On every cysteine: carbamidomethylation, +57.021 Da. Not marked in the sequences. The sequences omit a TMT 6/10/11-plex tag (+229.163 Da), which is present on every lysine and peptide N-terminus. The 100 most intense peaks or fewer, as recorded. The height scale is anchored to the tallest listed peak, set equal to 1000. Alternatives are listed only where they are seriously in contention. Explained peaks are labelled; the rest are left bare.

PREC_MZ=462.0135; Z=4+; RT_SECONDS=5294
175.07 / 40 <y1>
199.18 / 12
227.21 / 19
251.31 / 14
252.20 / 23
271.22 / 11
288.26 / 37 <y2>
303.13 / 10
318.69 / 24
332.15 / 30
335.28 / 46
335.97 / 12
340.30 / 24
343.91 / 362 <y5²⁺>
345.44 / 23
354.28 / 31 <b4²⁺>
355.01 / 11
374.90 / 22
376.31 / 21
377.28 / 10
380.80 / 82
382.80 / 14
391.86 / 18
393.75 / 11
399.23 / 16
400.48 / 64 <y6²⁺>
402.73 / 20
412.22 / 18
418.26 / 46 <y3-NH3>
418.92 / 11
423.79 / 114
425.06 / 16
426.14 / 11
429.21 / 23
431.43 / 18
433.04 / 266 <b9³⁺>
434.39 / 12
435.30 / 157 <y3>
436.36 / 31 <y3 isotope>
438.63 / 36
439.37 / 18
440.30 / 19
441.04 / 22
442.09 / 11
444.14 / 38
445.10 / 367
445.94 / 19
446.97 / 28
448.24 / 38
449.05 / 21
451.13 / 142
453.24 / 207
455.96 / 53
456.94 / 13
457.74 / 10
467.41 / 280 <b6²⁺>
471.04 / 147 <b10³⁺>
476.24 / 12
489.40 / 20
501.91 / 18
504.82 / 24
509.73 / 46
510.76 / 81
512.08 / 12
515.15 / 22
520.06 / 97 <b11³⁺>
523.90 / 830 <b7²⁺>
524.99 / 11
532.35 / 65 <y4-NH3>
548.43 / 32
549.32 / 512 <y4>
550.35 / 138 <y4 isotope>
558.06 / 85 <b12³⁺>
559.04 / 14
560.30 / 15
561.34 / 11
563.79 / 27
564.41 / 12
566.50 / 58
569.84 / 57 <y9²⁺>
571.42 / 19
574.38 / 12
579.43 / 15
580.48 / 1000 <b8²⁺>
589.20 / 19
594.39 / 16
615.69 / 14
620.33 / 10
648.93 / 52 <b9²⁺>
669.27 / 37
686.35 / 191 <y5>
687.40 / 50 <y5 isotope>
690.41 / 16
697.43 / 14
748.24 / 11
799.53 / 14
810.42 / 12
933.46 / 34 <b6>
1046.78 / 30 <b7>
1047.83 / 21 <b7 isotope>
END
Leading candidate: RGYTPEILHNFIR [0.99]
Modified residues: only the fixed ones
Elemental formula: C82[13C]4H134N23[15N]O21
Error: -0.6 ppm
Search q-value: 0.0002
Protein's organism: Paratrimastix pyriformis
Neutral mass: 1844.025 Da
Residues whose order the peaks leave open: R1-T4, P5-E6

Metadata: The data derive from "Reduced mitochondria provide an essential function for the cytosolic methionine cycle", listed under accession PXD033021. This sample is of Paratrimastix pyriformis origin. Proteolysis: trypsin. Fragmentation by CID; spectra measured on Orbitrap Fusion. Low-resolution MS/MS; allow 0.5 m/z on fragment masses.